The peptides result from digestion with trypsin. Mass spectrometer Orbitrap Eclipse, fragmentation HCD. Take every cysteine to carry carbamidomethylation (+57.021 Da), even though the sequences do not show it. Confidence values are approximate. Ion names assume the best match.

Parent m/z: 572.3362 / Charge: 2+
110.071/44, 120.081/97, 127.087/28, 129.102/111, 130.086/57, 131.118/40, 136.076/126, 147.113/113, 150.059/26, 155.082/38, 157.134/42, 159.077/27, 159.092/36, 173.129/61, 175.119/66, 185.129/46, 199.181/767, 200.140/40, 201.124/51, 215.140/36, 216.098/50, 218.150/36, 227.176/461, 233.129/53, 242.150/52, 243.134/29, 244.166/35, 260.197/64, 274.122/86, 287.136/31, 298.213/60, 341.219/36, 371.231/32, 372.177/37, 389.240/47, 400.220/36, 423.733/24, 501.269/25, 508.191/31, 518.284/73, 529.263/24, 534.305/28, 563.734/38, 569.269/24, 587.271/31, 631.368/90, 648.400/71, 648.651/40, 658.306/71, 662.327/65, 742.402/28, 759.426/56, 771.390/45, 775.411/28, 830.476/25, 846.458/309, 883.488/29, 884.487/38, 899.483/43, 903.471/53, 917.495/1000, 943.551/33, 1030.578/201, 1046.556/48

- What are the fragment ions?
  147.113 → y1
260.197 → y2
389.240 → y3
518.284 → y4
631.368 → y5
759.426 → y6
846.458 → y7
423.733 → y7++
917.495 → y8
1030.578 → y9
227.176 → b2
298.213 → b3
129.102 → y1-H2O
130.086 → y1-NH3
371.231 → y3-H2O
742.402 → y6-NH3
899.483 → y8-H2O
199.181 → a2
157.134 → internal LA-CO
159.077 → internal AS
185.129 → internal LA
215.140 → internal LE-CO
216.098 → internal SQ
242.150 → internal QL
243.134 → internal LE
287.136 → internal ASQ
372.177 → internal LEE
400.220 → internal LASQ

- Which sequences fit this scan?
  - ILASQLEEIK (near certain, 99%)

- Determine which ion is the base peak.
  Ion y8 is the peak at m/z 917.495: the last 8 residues (ASQLEEIK), charge 1+.

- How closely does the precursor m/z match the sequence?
  Error +2.8 ppm vs. calculated m/z 572.3346.

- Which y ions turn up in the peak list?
  y1, y2, y3, y4, y5, y6, y7, y8 and y9.

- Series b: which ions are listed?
  b2 and b3.